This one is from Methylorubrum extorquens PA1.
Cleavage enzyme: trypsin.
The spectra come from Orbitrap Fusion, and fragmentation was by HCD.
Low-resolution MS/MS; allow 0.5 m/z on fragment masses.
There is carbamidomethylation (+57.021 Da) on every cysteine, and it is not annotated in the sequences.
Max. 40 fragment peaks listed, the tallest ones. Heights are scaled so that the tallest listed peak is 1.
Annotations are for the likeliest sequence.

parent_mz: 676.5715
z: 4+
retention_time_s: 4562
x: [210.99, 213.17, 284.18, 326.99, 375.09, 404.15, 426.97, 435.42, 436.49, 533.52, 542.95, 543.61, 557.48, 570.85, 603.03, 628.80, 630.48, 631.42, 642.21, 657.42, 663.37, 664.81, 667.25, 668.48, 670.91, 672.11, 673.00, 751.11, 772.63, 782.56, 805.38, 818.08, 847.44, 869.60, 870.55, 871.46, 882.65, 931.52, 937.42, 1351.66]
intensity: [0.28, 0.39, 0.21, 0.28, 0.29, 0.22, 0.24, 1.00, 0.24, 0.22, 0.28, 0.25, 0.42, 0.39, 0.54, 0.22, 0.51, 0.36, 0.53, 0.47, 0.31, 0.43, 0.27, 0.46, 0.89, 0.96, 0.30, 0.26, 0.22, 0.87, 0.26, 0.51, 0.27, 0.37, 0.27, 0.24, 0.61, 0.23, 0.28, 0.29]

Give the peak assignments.
y_8++ 435.42
y_5 543.61
y_11++ 570.85
b_9++ 603.03
y_6 657.42
p-H2O++++ 672.11
y_7 772.63
b_12++ 782.56
b_13++ 818.08
y_8 869.60
b_14++ 882.65
b_7 931.52
b_10 1351.66

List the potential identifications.
1. HFDRDLFLCFPDAEAPDNPSAIR (99%)

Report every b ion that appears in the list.
b7, b9, b10, b12, b13 and b14.

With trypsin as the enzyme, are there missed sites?
Missed cleavages: 1; C-terminal to R4.